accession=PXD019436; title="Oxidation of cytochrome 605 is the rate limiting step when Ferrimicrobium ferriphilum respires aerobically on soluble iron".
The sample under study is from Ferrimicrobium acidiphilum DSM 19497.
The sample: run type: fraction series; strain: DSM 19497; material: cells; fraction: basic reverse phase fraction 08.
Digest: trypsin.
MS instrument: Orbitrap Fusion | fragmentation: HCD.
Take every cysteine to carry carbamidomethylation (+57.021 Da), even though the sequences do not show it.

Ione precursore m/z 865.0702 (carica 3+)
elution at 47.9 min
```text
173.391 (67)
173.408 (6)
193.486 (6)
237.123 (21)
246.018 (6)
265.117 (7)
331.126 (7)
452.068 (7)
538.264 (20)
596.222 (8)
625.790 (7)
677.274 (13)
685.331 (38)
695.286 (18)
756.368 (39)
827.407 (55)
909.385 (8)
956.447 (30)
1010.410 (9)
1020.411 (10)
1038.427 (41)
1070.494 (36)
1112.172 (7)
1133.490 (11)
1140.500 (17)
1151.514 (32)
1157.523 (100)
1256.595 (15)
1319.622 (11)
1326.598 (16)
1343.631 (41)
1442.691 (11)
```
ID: TYDSEVVDEIVSVSNEAAFEYAR
Estimated confidence: 0.99
Elemental formula: C113H169N27O43
Calculated monoisotopic mass: 2592.1868 Da
Backbone bonds with an ion: 15 of 22
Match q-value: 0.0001
Species: Ferrimicrobium acidiphilum
Observed mass: 2592.189 Da
Stretches of unproven order: T1-Y2, D3-E5, V7-D8, E20-R23
Matched peaks: 538.264: y4 | 685.331: y5 | 756.368: y6 | 827.407: y7 | 956.447: y8 | 1070.494: y9 | 1157.523: y10 | 1256.595: y11 | 1343.631: y12 | 1442.691: y13 | 265.117: b2 | 596.222: b5 | 695.286: b6 | 909.385: b8 | 1038.427: b9 | 1151.514: b10 | 1140.500: y10-NH3 | 1326.598: y12-NH3 | 677.274: b6-H2O | 1020.411: b9-H2O | 1133.490: b10-H2O | 237.123: a2 | 331.126: internal-SNE